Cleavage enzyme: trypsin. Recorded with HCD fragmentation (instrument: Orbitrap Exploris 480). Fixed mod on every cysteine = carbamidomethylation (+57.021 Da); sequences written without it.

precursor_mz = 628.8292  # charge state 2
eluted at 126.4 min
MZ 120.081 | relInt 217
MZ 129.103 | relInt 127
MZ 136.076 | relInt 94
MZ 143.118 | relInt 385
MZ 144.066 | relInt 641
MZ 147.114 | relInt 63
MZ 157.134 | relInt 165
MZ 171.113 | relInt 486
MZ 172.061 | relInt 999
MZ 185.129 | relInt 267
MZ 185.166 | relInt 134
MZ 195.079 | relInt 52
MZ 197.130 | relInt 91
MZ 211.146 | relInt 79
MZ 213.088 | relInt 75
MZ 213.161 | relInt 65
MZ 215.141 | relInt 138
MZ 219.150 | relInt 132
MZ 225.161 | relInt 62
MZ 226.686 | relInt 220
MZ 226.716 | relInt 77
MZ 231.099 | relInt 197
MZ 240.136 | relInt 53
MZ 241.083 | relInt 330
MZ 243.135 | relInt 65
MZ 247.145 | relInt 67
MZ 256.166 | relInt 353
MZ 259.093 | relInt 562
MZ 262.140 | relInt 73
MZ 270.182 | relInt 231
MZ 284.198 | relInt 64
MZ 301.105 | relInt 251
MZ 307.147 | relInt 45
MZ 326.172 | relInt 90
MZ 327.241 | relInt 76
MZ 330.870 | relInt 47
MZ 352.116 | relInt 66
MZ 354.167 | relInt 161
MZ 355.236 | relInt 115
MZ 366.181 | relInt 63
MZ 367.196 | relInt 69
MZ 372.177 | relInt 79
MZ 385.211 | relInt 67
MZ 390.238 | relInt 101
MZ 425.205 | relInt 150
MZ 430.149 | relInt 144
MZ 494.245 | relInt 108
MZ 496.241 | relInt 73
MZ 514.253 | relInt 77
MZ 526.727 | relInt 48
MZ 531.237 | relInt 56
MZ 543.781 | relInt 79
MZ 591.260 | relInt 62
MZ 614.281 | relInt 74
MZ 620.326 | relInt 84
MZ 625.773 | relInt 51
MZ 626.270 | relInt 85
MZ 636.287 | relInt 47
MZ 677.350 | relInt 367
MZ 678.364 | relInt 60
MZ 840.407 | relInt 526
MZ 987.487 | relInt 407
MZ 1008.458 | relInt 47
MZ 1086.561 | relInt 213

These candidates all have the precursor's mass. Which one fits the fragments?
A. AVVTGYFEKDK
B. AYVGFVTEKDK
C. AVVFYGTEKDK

Choose C, AVVFYGTEKDK.

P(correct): 99%
Interpreted peaks: 120.081 [immonium F], 129.103 [y1-H2O], 136.076 [immonium Y], 143.118 [a2], 147.114 [y1], 171.113 [b2], 262.140 [y2], 270.182 [b3], 390.238 [y3], 494.245 [y8(2+)], 543.781 [y9(2+)], 620.326 [y5], 677.350 [y6], 840.407 [y7], 987.487 [y8], 1086.561 [y9]